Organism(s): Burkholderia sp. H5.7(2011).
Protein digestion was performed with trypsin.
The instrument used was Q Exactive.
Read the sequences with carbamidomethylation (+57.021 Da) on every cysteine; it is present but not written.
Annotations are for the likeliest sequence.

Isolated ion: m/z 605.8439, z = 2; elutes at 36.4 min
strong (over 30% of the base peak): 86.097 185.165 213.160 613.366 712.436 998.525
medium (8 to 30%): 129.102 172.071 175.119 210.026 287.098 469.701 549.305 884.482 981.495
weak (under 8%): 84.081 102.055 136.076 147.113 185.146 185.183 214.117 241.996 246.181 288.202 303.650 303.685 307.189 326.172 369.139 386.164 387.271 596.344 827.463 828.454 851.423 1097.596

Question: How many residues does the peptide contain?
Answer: Residue count: 11.

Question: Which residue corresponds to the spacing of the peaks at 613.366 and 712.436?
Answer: Subtraction gives 99.070, which matches the residue mass of valine (V) (99.068).

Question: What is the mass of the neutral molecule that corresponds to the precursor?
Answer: From (m/z − 1.00728) × 2 we get 1209.673 Da.

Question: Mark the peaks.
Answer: 86.097: imm L/I; 102.055: imm E; 172.071: internal NG; 175.119: y1+; 185.165: a2+; 213.160: b2+; 214.117: internal VN; 287.098: internal NGD; 288.202: y2+; 307.189: y5++; 326.172: internal VPE; 386.164: internal VNGD; 387.271: y3+; 549.305: y10++; 596.344: y5-NH3+; 613.366: y5+; 712.436: y6+; 827.463: y7+; 884.482: y8+; 981.495: y9-NH3+; 998.525: y9+; 1097.596: y10+

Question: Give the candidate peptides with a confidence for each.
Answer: IVNGDVPEVLR - very high, 99%

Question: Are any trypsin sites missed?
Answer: No, none.